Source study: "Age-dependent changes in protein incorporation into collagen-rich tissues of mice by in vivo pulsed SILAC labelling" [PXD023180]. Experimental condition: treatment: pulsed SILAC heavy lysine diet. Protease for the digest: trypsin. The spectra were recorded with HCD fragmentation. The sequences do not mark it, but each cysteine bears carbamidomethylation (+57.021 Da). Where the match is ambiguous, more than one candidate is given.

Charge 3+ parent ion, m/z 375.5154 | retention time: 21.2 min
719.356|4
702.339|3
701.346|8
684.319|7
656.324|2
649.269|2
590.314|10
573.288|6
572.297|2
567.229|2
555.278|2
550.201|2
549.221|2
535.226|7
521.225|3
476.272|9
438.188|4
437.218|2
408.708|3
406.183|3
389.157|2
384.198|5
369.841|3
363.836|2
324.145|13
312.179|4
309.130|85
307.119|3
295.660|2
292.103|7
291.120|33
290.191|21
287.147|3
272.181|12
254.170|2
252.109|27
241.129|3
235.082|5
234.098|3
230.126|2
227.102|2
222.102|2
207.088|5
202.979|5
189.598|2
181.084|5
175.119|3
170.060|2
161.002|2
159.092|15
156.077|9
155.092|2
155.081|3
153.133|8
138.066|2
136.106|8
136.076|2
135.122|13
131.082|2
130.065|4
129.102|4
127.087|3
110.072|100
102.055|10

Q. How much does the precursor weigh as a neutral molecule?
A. 1123.524 Da, where the mass equals 3 times (m/z − 1.00728).

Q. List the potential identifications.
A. HNGPENWHK(+6)
Probability: 99%

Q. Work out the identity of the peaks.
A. 110.072: imm H; 309.130: b3; 291.120: b3-H2O; 252.109: b2; 290.191: y2; 159.092: imm W; 135.122: y1-H2O; 324.145: internal WH; 272.181: y2-H2O; 590.314: y4; 102.055: imm E; 476.272: y3; 136.106: y1-NH3; 153.133: y1; 701.346: y5-H2O; 535.226: b5; 292.103: b3-NH3; 573.288: y4-NH3; 235.082: b2-NH3; 438.188: internal NWH; 719.356: y5; 127.087: internal GP-CO; 234.098: b2-H2O; 155.081: internal GP; 408.708: y6++; 287.147: y4-NH3++; 406.183: b4; 369.841: parent-NH3+++; 230.126: y3-NH3++; 295.660: y4++; 649.269: b6; 437.218: y7++; 227.102: internal PE; 567.229: internal ENWH; 389.157: b4-NH3

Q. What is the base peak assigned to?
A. The peak at m/z 110.072 is the ion imm H, which here means the immonium ion of histidine.

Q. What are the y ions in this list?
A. y1, y2, y3, y4, y5, y6 and y7.

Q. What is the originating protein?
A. Carbonic anhydrase 2 (Ca2, P00920), residues 10 to 18; it is shared, with other genes numbering 1.

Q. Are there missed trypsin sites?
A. None were missed.